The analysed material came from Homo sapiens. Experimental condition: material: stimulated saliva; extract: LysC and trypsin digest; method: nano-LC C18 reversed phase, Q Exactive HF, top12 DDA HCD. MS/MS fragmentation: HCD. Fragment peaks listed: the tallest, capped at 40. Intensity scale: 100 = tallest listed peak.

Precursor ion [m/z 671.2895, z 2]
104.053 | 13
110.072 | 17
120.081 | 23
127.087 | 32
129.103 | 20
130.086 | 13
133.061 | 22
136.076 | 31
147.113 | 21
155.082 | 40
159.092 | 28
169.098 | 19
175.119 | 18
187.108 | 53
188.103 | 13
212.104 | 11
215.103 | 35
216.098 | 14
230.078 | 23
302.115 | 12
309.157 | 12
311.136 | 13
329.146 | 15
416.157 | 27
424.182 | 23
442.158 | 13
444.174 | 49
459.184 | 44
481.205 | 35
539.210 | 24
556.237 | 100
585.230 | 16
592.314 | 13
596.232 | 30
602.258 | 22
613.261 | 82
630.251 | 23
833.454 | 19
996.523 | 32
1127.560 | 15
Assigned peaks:
y1+: 133.061
y4+: 459.184
y5+: 556.237
y6+: 613.261
b2+: 215.103
b3+: 329.146
b4+: 444.174
b5+: 630.251
y2-H2O+: 230.078
y4-NH3+: 442.158
y5-NH3+: 539.210
y6-NH3+: 596.232
b3-H2O+: 311.136
a2+: 187.108
a5+: 602.258
int GP-CO: 127.087
int GP: 155.082
int PN: 212.104
int DW: 302.115
int PPN: 309.157
int NDW: 416.157
int PPND: 424.182
Imm-W: 159.092
Candidate sequences:
* DVNDWVGPPNDN (prob. 99%)
Error: +0.8 ppm
Matched intensity: 69%
Cleavages seen: 8 of 11
Residues whose order the peaks leave open: D1-V2, P9-D11